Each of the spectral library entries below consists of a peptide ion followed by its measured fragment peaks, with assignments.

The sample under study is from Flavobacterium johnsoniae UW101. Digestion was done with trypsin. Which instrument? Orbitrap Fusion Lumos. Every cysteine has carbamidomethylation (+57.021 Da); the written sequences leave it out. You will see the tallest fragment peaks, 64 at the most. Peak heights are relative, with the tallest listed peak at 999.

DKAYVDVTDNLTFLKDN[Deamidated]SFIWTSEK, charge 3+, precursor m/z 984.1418
mz 159.091; i 295; ann imm W,
mz 171.112; i 134,
mz 173.128; i 133; ann int. VT-CO,
mz 175.118; i 357,
mz 183.112; i 156; ann int. VT-H2O,
mz 183.148; i 165,
mz 187.106; i 163,
mz 189.087; i 139; ann int. TS,
mz 191.847; i 138,
mz 198.122; i 175,
mz 199.107; i 177,
mz 200.138; i 338; ann int. KA,
mz 201.122; i 290; ann int. VT,
mz 207.112; i 335; ann int. AY-CO,
mz 209.091; i 566,
mz 209.102; i 165,
mz 217.297; i 143,
mz 226.118; i 760; ann b2-H2O,
mz 228.133; i 442; ann int. NL,
mz 235.107; i 277; ann int. AY,
mz 242.148; i 184,
mz 244.128; i 520; ann b2,
mz 248.879; i 157,
mz 257.406; i 159,
mz 258.144; i 291; ann y2-H2O,
mz 261.159; i 167; ann int. FL,
mz 262.118; i 149,
mz 297.154; i 508; ann b3-H2O,
mz 298.139; i 222; ann b3-NH3,
mz 315.165; i 773; ann b3,
mz 316.148; i 174; ann int. DVT,
mz 331.124; i 255; ann int. TDN,
mz 335.203; i 159,
mz 336.586; i 169,
mz 338.538; i 169,
mz 339.202; i 167,
mz 355.192; i 179,
mz 363.186; i 659; ann y3,
mz 378.165; i 267; ann int. YVD,
mz 385.379; i 196,
mz 391.197; i 272,
mz 415.338; i 173,
mz 426.194; i 202,
mz 450.235; i 244; ann a4,
mz 461.202; i 174; ann b4-NH3,
mz 464.233; i 640; ann y4,
mz 478.227; i 189; ann b4,
mz 559.282; i 497; ann b5-H2O,
mz 577.297; i 233; ann b5,
mz 593.261; i 157,
mz 616.365; i 392,
mz 632.300; i 225; ann y5-H2O,
mz 650.312; i 999; ann y5,
mz 763.397; i 284; ann y6,
mz 791.395; i 212; ann b7,
mz 997.493; i 497; ann y8,
mz 1043.534; i 210,
mz 1112.512; i 423; ann y9,
mz 1187.588; i 218,
mz 1227.549; i 484; ann y10,
mz 1336.653; i 226,
mz 1355.635; i 302; ann y11,
mz 1468.740; i 280; ann y12,
mz 1615.795; i 264; ann y13
Confidence: confident

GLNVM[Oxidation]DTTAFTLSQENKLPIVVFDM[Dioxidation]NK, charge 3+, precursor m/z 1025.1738
mz 166.085; i 94,
mz 169.096; i 165,
mz 171.112; i 486; ann b2,
mz 183.148; i 196,
mz 186.123; i 536,
mz 209.091; i 95,
mz 211.143; i 200,
mz 214.118; i 192,
mz 215.138; i 92,
mz 226.118; i 191,
mz 238.118; i 82,
mz 243.145; i 117; ann y2-H2O,
mz 256.128; i 95,
mz 261.155; i 266; ann y2,
mz 263.068; i 125,
mz 263.102; i 99,
mz 279.063; i 143,
mz 285.154; i 882; ann b3,
mz 300.117; i 99,
mz 310.211; i 266; ann int. PIV,
mz 339.200; i 90,
mz 344.192; i 151,
mz 356.228; i 329; ann a4,
mz 358.171; i 98,
mz 384.222; i 157; ann b4,
mz 408.191; i 93,
mz 409.279; i 133; ann int. PIVV,
mz 422.237; i 105,
mz 424.184; i 252; ann y3,
mz 426.133; i 118; ann int. FDM[Dioxidation],
mz 459.216; i 84,
mz 523.214; i 88,
mz 539.211; i 299; ann y4,
mz 570.247; i 97,
mz 606.285; i 209,
mz 670.284; i 204,
mz 671.372; i 131; ann int. PIVVFD,
mz 683.338; i 85,
mz 686.278; i 633; ann y5,
mz 693.290; i 90,
mz 700.357; i 203,
mz 705.352; i 148,
mz 769.348; i 156,
mz 785.346; i 427; ann y6,
mz 804.422; i 133,
mz 813.441; i 105,
mz 868.416; i 159,
mz 877.411; i 84,
mz 884.415; i 293; ann y7,
mz 914.488; i 97,
mz 1014.555; i 619,
mz 1052.504; i 86,
mz 1061.550; i 206,
mz 1077.521; i 88; ann y9-NH3,
mz 1078.554; i 401,
mz 1094.549; i 999; ann y9,
mz 1127.644; i 102,
mz 1132.583; i 117,
mz 1191.630; i 113,
mz 1207.627; i 216; ann y10,
mz 1234.643; i 81,
mz 1335.714; i 123,
mz 1449.735; i 122,
mz 1793.897; i 86; ann y15
Confidence: fairly confident

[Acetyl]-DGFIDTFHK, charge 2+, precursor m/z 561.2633
mz 110.071; i 343; ann imm H,
mz 120.080; i 860; ann imm F,
mz 127.049; i 39,
mz 129.101; i 66; ann y1-H2O,
mz 130.049; i 72; ann a1,
mz 130.085; i 67; ann y1-NH3,
mz 147.112; i 118; ann y1,
mz 155.044; i 164,
mz 156.076; i 104,
mz 169.060; i 155,
mz 177.101; i 122; ann int. GF-CO,
mz 187.070; i 355; ann a2,
mz 197.055; i 584; ann b2-H2O,
mz 205.096; i 38; ann int. GF,
mz 215.065; i 856; ann b2,
mz 229.117; i 30; ann int. ID,
mz 233.164; i 94,
mz 248.150; i 33,
mz 257.139; i 48; ann int. FH-CO,
mz 266.160; i 319; ann y2-H2O,
mz 274.117; i 25,
mz 284.171; i 583; ann y2,
mz 285.133; i 116; ann int. FH,
mz 298.118; i 34,
mz 303.144; i 24,
mz 312.154; i 39; ann int. IDT-H2O,
mz 316.128; i 187,
mz 320.123; i 23,
mz 330.165; i 50; ann int. IDT,
mz 334.138; i 477; ann a3,
mz 344.123; i 149; ann b3-H2O,
mz 346.138; i 22,
mz 362.133; i 296; ann b3,
mz 380.701; i 46; ann y6^2,
mz 386.181; i 102; ann int. TFH,
mz 404.191; i 27,
mz 431.238; i 143; ann y3,
mz 454.236; i 25; ann y7^2,
mz 455.203; i 21,
mz 459.222; i 24,
mz 473.212; i 111,
mz 475.217; i 36; ann b4,
mz 482.746; i 25; ann y8^2,
mz 483.197; i 21,
mz 501.207; i 188; ann int. DTFH,
mz 514.275; i 45; ann y4-H2O,
mz 519.218; i 97,
mz 532.285; i 381; ann y4,
mz 552.259; i 24; ann p-H2O^2,
mz 568.286; i 28,
mz 586.295; i 134,
mz 596.281; i 20,
mz 614.290; i 148,
mz 629.301; i 159; ann y5-H2O,
mz 632.301; i 93,
mz 647.312; i 974; ann y5,
mz 673.279; i 23; ann b6-H2O,
mz 689.322; i 27,
mz 733.363; i 24,
mz 742.384; i 124; ann y6-H2O,
mz 760.395; i 999; ann y6,
mz 889.450; i 22; ann y7-H2O,
mz 907.462; i 181; ann y7,
mz 964.483; i 36; ann y8
Confidence: fairly confident